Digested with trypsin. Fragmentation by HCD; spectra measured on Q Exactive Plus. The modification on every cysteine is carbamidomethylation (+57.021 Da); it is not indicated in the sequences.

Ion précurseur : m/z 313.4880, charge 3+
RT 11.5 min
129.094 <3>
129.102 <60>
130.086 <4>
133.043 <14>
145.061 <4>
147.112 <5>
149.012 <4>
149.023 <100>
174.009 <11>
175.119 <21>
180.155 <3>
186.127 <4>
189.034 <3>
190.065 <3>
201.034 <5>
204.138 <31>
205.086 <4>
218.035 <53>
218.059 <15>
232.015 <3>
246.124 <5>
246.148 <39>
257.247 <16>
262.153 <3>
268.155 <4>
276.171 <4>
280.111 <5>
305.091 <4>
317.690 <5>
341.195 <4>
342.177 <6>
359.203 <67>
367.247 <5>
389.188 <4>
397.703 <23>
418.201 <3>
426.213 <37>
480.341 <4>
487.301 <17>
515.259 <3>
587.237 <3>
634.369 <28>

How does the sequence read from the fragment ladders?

Precursor: m/z 313.4880; charge: 3+; neutral mass: 937.442 Da.

y series, C-terminal end first, starting from the mass of water plus a proton (19.018):
y1 175.119: +156.101 = R
y2 262.153: +87.034 = S
y3 359.203: +97.050 = P
y4 487.301: +128.098 = K
y5 634.369: +147.068 = F
Step from the final y ion to the whole peptide (MH+): 304.08 = an unread stretch

b series, N-terminal residue first, counted from a proton (1.007):
b2 145.061: +144.054 = a gap consistent with G + S
b3 305.091: +160.030 = C(+57.02)

That gives [144.054]CFKPSR; these steps do not settle the rest.

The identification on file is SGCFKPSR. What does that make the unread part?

SG weighs 144.053, for the gap of 144.054.
Its calculated mass is 937.444 Da, and the precursor gives 937.442.

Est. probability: 99%
Assigned peaks:
175.119 y1
262.153 y2
359.203 y3
487.301 y4
634.369 y5
317.690 y5^2
397.703 y6^2
426.213 y7^2
145.061 b2
305.091 b3
341.195 y3-H2O
342.177 y3-NH3
389.188 y6-NH3^2
133.043 Imm-C(cam)